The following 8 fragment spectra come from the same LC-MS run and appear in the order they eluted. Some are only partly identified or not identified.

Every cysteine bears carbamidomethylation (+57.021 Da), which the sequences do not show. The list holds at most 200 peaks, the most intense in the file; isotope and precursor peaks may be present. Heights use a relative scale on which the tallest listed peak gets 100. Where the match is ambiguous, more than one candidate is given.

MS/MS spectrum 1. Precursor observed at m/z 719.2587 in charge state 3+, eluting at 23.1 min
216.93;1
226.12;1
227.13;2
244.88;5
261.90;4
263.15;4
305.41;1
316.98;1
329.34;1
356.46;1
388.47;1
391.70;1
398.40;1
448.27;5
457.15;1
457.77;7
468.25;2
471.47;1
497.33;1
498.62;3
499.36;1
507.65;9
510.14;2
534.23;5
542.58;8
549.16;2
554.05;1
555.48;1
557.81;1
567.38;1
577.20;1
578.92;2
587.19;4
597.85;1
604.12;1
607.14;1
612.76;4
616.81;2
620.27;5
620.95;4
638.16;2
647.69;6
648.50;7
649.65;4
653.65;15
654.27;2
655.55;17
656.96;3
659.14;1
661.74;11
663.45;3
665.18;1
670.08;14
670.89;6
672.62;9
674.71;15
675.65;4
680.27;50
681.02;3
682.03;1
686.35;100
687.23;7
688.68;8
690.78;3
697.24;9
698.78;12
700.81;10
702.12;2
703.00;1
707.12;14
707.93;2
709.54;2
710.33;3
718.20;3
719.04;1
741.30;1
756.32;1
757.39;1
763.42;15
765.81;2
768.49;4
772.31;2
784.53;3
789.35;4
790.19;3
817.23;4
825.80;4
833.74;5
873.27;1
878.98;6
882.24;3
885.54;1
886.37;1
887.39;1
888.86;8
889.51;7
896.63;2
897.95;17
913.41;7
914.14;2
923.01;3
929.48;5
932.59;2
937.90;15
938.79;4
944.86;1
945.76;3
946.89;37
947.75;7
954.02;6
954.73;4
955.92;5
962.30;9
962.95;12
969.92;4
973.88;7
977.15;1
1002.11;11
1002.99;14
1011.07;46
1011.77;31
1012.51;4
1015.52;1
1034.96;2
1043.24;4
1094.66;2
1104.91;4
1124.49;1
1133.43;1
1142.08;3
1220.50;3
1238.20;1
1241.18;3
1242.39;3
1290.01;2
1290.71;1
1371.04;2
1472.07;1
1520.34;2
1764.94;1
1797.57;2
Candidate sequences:
1. KPAQETEETS(+79.97)SQES(+79.97)AEED picked at isotope +1 - 55%
2. KPAQETEET(+79.97)SSQES(+79.97)AEED picked at isotope +1 - 20%
3. KPAQETEETSS(+79.97)QES(+79.97)AEED picked at isotope +1 - 20%
Annotated peaks, assuming the first:
ion	m/z
y2	263.15
b9++	507.65
b10-H3PO4++	542.58
b6	655.55
p-H3PO4+++	686.35
b12++	698.78
b13++	763.42
b7	784.53
y7-H3PO4	789.35
b15++	882.24
b16-H3PO4++	897.95
b8	913.41
b16-H2O++	937.90
b16++	946.89
b17-H3PO4++	962.30
b17++	1011.07
y9-H3PO4	1043.24

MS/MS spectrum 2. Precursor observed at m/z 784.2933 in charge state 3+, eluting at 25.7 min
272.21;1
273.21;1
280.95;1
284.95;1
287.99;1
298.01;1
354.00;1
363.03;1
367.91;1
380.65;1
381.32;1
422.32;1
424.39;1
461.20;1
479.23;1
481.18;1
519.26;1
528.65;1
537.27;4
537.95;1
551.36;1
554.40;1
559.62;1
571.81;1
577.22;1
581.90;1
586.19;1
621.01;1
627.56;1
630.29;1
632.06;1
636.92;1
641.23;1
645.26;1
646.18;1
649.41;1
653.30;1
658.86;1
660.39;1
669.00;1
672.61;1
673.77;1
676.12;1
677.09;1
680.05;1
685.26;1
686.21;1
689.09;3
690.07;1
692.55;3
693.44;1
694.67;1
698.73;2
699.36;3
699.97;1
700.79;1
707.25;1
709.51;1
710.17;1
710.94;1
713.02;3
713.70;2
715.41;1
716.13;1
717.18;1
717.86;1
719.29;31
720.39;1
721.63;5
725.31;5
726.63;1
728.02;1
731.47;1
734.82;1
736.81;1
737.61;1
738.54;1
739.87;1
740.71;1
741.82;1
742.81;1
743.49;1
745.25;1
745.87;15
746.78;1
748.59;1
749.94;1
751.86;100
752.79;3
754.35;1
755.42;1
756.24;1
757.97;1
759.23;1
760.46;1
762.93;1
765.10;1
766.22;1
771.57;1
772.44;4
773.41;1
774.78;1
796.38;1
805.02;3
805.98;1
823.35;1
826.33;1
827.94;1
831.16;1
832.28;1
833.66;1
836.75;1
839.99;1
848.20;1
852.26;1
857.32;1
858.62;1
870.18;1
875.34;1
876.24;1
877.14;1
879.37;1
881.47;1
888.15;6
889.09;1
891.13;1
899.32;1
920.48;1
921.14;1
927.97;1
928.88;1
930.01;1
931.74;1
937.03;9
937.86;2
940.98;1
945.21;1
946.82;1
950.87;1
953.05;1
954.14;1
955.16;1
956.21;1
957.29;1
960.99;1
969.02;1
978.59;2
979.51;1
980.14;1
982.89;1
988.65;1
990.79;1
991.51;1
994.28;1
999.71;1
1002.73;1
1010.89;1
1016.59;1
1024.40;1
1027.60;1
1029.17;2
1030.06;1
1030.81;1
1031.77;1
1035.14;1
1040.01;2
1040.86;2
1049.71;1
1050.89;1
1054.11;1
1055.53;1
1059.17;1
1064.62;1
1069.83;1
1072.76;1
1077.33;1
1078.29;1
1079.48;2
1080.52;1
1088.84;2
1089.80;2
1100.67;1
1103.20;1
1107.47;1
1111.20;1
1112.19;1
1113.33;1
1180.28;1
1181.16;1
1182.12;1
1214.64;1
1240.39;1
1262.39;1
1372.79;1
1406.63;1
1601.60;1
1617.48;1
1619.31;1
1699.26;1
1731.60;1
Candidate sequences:
1. HCT(+79.97)PS(+79.97)PDRS(+79.97)PELSSNRDR - 90%
Annotated peaks:
ion	m/z
b5-H2O	725.31
p-H3PO4+++	751.86
y13++	805.02
y15++	937.03

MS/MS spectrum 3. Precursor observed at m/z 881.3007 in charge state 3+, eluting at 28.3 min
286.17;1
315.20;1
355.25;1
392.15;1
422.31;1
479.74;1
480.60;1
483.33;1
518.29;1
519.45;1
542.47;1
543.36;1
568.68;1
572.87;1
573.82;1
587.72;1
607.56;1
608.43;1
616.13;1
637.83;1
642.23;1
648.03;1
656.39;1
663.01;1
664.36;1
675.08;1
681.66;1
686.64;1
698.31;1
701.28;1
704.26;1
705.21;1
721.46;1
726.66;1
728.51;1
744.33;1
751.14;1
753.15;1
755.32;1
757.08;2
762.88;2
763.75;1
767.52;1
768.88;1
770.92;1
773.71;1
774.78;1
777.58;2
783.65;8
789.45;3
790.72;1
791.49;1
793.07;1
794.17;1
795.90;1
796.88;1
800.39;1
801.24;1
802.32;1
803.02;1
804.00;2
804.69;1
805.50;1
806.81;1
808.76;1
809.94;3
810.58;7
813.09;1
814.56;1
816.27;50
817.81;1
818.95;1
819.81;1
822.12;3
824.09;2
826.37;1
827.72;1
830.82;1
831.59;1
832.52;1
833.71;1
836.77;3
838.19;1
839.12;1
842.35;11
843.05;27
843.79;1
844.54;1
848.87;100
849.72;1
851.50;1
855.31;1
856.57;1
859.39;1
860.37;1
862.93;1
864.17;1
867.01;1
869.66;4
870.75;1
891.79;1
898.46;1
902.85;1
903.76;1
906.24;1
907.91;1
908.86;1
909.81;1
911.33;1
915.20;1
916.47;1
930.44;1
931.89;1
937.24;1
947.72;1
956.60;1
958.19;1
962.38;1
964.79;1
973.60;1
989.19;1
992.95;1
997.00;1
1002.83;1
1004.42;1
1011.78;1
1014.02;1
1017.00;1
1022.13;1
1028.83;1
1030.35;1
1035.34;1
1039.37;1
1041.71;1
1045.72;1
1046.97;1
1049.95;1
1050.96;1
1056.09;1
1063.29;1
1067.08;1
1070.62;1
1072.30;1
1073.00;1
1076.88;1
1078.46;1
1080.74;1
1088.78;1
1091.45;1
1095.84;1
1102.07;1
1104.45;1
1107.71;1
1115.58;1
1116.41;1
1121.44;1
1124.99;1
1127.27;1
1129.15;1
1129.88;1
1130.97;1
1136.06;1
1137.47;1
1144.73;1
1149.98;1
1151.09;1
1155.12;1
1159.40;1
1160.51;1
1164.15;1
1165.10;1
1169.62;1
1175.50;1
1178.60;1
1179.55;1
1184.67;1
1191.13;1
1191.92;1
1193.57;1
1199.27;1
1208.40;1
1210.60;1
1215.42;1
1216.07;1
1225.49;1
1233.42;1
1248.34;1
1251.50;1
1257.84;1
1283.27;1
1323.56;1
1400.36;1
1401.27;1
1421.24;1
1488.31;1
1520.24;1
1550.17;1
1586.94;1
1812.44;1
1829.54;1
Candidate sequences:
1. RES(+79.97)YS(+79.97)DHS(+79.97)ESGEDDS(+79.97)VRAPAK - 15%
2. RES(+79.97)YS(+79.97)DHS(+79.97)ES(+79.97)GEDDSVRAPAK - 15%
3. RES(+79.97)YS(+79.97)DHSES(+79.97)GEDDS(+79.97)VRAPAK - 10%
4. RESY(+79.97)S(+79.97)DHS(+79.97)ESGEDDS(+79.97)VRAPAK - 5%
5. another sequence or form - 55%
Annotated peaks, assuming the first:
ion	m/z
b5	783.65
y15-H3PO4++	824.09
p-H3PO4+++	848.87

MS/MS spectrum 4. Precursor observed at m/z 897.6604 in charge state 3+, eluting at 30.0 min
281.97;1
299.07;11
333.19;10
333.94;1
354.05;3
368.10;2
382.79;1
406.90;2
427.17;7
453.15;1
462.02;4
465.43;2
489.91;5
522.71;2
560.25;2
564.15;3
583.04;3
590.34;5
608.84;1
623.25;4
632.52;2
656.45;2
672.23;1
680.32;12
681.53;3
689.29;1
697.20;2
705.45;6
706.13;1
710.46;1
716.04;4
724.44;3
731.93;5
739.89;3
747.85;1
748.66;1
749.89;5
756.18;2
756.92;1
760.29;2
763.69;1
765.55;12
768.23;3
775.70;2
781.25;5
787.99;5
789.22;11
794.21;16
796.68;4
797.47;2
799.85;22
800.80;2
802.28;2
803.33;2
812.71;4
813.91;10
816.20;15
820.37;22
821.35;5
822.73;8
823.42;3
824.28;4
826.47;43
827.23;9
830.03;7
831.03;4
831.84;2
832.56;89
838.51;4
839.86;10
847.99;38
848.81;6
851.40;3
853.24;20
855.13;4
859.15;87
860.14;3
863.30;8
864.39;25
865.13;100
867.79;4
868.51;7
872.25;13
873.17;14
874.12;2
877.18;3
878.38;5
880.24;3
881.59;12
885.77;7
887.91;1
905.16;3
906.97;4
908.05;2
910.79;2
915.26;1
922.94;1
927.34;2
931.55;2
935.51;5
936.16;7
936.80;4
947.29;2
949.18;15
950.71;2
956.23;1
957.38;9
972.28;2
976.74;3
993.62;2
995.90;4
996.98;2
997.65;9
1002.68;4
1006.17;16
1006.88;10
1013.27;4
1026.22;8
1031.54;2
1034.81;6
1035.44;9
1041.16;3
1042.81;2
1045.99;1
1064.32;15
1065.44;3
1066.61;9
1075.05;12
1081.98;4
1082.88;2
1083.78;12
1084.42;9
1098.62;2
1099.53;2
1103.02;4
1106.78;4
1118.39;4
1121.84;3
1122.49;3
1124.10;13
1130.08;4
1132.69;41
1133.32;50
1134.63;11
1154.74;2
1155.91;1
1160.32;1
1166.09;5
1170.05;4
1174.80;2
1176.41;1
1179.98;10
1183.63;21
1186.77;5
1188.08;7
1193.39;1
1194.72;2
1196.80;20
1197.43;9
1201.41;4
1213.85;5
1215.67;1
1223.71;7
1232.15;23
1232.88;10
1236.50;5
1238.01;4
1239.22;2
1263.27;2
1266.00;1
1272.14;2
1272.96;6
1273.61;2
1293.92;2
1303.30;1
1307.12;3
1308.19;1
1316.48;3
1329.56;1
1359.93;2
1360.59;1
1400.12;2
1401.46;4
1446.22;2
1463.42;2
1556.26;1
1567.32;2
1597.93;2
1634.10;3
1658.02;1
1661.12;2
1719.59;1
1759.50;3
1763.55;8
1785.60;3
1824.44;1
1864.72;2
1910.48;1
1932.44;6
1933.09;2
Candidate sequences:
1. NLAKPGVTST(+79.97)S(+79.97)DS(+79.97)EDEDDQEGEK - 60%
2. NLAKPGVTS(+79.97)TS(+79.97)DS(+79.97)EDEDDQEGEK - 20%
3. NLAKPGVTS(+79.97)T(+79.97)SDS(+79.97)EDEDDQEGEK - 5%
Annotated peaks, assuming the first:
ion	m/z
b3	299.07
y3	333.19
b4	427.17
y4	462.02
y5	590.34
b7	680.32
b13++	749.89
b14-H3PO4++ or y20-H3PO4+++	765.55
b8	781.25
y7	820.37
y7 13C	821.35
b15-H3PO4++	822.73
b9-NH3	851.40
p-H3PO4+++	865.13
b9	868.51
b15++	872.25
y8	949.18
y16-H3PO4++	957.38
y16++	1006.17
y18-H3PO4++	1035.44
y9	1064.32
y9 13C	1065.44
b19-H3PO4++	1066.61
y19-H3PO4++	1083.78
y18++	1084.42
b11-H3PO4	1118.39
y19++	1133.32
b20++	1179.98
y21-H3PO4++	1183.63
y20++	1196.80
y21++	1232.15
b22++	1272.96

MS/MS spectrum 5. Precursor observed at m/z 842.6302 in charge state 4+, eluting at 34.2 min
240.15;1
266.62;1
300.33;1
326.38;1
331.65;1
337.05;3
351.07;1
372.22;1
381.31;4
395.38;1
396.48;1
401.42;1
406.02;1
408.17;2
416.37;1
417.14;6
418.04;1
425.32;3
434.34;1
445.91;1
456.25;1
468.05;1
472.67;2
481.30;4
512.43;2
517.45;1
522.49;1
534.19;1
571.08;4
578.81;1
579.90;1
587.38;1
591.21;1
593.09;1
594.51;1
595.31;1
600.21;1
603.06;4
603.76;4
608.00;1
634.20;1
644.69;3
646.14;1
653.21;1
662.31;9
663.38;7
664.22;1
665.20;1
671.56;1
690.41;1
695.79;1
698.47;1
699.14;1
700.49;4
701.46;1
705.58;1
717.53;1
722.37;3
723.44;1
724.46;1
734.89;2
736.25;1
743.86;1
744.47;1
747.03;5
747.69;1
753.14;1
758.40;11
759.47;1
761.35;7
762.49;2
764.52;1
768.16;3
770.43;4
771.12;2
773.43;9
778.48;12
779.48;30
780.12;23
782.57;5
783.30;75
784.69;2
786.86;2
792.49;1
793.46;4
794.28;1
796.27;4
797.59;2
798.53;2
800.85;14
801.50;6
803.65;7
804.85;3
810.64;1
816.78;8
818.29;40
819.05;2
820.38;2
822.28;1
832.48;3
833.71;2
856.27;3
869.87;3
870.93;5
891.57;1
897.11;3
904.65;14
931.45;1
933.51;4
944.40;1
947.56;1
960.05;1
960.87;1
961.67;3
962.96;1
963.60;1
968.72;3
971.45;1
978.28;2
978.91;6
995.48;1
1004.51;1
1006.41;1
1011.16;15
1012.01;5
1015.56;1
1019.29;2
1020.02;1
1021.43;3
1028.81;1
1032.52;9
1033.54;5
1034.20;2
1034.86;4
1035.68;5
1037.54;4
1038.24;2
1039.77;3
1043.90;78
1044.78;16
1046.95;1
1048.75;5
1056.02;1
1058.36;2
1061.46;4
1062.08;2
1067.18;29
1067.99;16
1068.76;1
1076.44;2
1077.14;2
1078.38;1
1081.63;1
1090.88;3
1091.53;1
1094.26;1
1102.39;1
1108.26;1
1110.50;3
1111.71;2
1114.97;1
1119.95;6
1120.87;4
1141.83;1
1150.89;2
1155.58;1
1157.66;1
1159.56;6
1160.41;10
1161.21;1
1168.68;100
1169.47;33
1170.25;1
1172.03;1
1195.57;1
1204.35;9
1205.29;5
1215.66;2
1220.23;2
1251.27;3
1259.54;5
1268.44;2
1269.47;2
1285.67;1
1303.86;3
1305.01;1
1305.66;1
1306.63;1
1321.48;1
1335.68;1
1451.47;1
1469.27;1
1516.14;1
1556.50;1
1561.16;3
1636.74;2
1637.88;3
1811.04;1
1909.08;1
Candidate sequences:
1. PAAPPPMVAEAPSGGTEPGS(+79.97)EGERAEDSGQRPR - 80%
2. PAAPPPMVAEAPSGGTEPGSEGERAEDS(+79.97)GQRPR - 20%
Annotated peaks, assuming the first:
ion	m/z
b4	337.05
b7	662.31
y6	700.49
y6 13C	701.46
b8	761.35
b8 13C	762.49
y22-H2O+++	773.43
y14-H3PO4++	778.48
y22+++	779.48
p-H3PO4++++	818.29
b9	832.48
y16++	904.65
b11	1032.52
b11 13C	1033.54
y30+++	1043.90
y31+++	1067.18
y22++	1168.68
y23++	1204.35
y14-NH3	1636.74

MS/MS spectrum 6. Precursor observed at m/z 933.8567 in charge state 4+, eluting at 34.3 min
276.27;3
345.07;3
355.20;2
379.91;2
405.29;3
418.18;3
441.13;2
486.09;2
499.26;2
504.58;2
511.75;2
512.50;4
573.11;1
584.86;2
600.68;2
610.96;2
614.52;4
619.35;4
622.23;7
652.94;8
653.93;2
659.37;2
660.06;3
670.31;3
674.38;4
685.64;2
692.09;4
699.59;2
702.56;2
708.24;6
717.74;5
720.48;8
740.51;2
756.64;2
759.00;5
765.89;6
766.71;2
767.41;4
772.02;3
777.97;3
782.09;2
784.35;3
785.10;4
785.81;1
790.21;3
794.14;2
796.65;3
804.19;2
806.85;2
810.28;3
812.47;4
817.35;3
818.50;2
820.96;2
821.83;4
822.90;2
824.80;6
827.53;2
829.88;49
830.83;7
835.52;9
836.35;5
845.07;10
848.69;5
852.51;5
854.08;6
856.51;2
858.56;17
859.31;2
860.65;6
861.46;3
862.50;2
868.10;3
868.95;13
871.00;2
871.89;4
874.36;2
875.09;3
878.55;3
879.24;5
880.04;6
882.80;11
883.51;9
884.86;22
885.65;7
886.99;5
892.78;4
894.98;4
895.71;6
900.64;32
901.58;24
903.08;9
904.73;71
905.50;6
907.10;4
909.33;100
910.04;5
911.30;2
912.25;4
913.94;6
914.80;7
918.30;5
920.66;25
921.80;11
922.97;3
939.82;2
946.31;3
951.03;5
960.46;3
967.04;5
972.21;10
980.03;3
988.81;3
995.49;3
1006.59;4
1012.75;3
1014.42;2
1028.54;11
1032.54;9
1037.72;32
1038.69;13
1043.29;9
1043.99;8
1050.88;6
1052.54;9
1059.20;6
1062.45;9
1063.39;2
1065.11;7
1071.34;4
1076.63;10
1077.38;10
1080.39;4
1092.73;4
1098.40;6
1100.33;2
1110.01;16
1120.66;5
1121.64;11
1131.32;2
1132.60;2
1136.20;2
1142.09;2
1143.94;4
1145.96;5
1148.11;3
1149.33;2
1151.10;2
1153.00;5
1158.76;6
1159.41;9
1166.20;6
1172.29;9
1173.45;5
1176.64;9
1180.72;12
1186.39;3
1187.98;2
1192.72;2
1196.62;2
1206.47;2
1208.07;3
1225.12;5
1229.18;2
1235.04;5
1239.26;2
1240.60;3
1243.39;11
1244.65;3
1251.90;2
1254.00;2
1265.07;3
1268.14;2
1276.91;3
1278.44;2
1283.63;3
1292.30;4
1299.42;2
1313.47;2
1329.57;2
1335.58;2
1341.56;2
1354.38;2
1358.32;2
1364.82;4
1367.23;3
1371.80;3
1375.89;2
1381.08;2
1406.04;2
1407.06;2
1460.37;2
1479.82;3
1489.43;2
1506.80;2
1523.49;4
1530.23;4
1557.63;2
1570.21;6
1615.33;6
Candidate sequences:
1. TVSTQHSTESQDNDQPDYDS(+79.97)VAS(+79.97)DEDTDVETR picked at isotope +1 - 50%
2. TVSTQHSTESQDNDQPDY(+79.97)DSVAS(+79.97)DEDTDVETR picked at isotope +1 - 20%
3. TVSTQHSTESQDNDQPDY(+79.97)DS(+79.97)VASDEDTDVETR picked at isotope +1 - 10%
4. TVSTQHSTESQDNDQPDYDS(+79.97)VASDEDT(+79.97)DVETR picked at isotope +1 - 5%
5. another sequence or form - 15%
Annotated peaks, assuming the first:
ion	m/z
y2	276.27
y3	405.29
y5	619.35
y6	720.48
b15++	829.88
y7	835.52
y7 13C	836.35
p-H3PO4++++	909.33
y17-H2O++	1028.54
y17++	1037.72
y18-H3PO4++	1052.54
y9-NH3	1062.45
y9-NH3 13C	1063.39
b22++	1243.39
b24-H3PO4++	1335.58

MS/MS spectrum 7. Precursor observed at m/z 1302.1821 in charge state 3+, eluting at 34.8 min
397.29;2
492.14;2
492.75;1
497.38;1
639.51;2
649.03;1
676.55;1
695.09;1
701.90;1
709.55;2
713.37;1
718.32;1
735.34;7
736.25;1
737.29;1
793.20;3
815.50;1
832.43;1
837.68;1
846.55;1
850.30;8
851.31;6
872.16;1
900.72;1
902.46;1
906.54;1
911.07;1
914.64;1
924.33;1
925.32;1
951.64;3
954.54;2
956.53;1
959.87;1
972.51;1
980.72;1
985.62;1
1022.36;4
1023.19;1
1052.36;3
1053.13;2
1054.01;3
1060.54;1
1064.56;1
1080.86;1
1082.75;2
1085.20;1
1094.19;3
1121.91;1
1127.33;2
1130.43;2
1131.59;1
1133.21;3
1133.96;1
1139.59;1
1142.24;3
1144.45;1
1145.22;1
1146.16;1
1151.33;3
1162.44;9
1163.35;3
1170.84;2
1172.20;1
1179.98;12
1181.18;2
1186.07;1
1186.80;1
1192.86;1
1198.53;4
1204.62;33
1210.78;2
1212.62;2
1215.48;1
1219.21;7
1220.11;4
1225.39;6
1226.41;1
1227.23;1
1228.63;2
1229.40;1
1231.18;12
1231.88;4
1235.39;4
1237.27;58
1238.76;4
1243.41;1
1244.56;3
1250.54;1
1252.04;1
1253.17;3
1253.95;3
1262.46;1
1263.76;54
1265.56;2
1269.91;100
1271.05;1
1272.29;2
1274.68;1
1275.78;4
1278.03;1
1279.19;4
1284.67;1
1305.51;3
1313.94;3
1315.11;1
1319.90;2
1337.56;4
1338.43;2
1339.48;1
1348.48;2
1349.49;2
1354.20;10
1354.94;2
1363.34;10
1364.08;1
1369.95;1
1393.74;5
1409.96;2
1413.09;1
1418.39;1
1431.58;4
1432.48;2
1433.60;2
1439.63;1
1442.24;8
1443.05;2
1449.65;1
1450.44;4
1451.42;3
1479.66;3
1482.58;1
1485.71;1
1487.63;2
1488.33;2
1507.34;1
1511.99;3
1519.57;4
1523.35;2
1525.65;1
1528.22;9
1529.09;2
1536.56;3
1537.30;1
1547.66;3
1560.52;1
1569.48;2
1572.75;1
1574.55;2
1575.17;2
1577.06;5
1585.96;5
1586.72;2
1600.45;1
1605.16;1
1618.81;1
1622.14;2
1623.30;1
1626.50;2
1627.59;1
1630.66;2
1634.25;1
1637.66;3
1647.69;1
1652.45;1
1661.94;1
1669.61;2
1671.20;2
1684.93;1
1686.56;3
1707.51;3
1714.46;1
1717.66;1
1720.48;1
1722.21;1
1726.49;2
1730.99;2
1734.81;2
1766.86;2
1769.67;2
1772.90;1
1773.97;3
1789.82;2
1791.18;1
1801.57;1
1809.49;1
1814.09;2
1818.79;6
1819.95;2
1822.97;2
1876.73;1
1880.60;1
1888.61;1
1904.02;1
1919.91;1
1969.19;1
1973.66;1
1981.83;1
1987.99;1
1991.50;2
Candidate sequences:
1. RLS(+79.97)ESSALKQPAT(+79.97)PTAAES(+79.97)SEGEGEEGDDGGETESR - 10%
2. RLS(+79.97)ESSALKQPATPTAAES(+79.97)S(+79.97)EGEGEEGDDGGETESR - 10%
3. RLS(+79.97)ESSALKQPAT(+79.97)PTAAESS(+79.97)EGEGEEGDDGGETESR - 10%
4. RLSES(+79.97)SALKQPAT(+79.97)PTAAES(+79.97)SEGEGEEGDDGGETESR - 10%
5. another sequence or form - 60%
Annotated peaks, assuming the first:
ion	m/z
y7	735.34
y7 13C	736.25
b7-H2O	793.20
y8	850.30
y8 13C	851.31
y10	1022.36
y10 13C	1023.19
y20++	1054.01
y11	1151.33
b10-H2O	1162.44
b10-H2O 13C	1163.35
b22-H3PO4++	1170.84
b23-H3PO4++	1235.39
b24-H3PO4++	1263.76
p-H3PO4+++	1269.91
y24++	1279.19
y26-H3PO4++	1313.94
y13	1337.56
y13 13C	1338.43
b12	1348.48
b12 13C	1349.49
y26-H2O++	1354.20
y26++	1363.34
b13-H3PO4	1431.58
b13-H3PO4 13C	1432.48
b28++	1528.22
b29-H3PO4++	1536.56
y29++	1547.66

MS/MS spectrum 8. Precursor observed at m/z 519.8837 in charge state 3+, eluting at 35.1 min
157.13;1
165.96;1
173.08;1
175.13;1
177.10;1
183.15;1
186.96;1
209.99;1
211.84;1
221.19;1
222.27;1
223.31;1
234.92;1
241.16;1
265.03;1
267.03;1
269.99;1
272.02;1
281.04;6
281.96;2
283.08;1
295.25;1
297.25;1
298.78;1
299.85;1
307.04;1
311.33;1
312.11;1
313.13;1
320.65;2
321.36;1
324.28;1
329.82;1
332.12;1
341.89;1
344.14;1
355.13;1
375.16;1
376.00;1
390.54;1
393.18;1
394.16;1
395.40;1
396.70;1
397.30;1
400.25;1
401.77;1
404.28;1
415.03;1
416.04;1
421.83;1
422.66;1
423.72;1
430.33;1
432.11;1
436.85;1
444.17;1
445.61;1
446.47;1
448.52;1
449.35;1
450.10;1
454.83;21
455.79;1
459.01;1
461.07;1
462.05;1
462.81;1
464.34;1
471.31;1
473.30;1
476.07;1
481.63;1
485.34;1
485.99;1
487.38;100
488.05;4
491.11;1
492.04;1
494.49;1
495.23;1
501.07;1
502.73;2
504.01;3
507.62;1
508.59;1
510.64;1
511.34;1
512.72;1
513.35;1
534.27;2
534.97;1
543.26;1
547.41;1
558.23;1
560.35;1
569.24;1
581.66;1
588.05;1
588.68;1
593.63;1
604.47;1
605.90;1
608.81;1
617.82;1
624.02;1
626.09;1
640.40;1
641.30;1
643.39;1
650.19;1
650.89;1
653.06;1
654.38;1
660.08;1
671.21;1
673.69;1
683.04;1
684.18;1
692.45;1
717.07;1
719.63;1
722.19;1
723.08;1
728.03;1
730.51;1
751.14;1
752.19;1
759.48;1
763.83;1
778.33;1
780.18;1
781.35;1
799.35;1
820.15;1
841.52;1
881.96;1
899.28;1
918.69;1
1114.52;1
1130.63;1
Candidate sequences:
1. S(+79.97)RS(+79.97)PYS(+79.97)PVLRR - 60%
2. another sequence or form - 40%
Annotated peaks:
ion	m/z
y5++	320.65
p-H3PO4+++	487.38

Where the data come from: Derived from Mus musculus. The sample: run type: fraction series; material: testis; extract: phosphopeptides, SCX-IMAC enrichment; fraction: 11. The proteins were cleaved with trypsin. Acquisition: CID on LTQ Orbitrap. Fragment m/z values are accurate only to about 0.5.